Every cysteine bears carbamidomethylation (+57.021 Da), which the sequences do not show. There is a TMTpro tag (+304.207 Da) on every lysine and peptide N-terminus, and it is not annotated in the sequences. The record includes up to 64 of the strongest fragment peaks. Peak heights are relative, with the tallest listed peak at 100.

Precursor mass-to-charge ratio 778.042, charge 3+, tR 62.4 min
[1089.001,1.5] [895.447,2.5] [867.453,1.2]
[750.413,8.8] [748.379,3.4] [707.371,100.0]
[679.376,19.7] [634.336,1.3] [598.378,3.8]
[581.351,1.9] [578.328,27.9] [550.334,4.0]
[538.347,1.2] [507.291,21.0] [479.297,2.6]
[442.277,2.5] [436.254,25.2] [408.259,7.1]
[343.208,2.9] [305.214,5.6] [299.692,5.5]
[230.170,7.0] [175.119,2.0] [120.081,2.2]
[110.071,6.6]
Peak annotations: y_1 at 175.12, y_3 at 343.21, y_5 at 598.38, y_5++ at 299.69, b_3 at 634.34, b_4 at 748.38, b_5 at 895.45, y_5-NH3 at 581.35, a_5 at 867.45, H immonium at 110.07, F immonium at 120.08, whole tag at 305.21
Candidate: EAENFHEEDDVDVRPAR
Reliability: 0.90
PTMs: only the fixed ones | Chemical formula: C92[13C]7H151N27[15N]2O36 | Calculated monoisotopic mass: 2331.1052 Da | Intensity explained: 15% | From protein: Nexilin (NEXN, Q0ZGT2) | Location: 485-501 | Protein's organism: Homo sapiens | Observed mass: 2331.104 Da

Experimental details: Sample: Homo sapiens. Protease: trypsin. Note that the data were acquired on Orbitrap Exploris 480 with HCD fragmentation.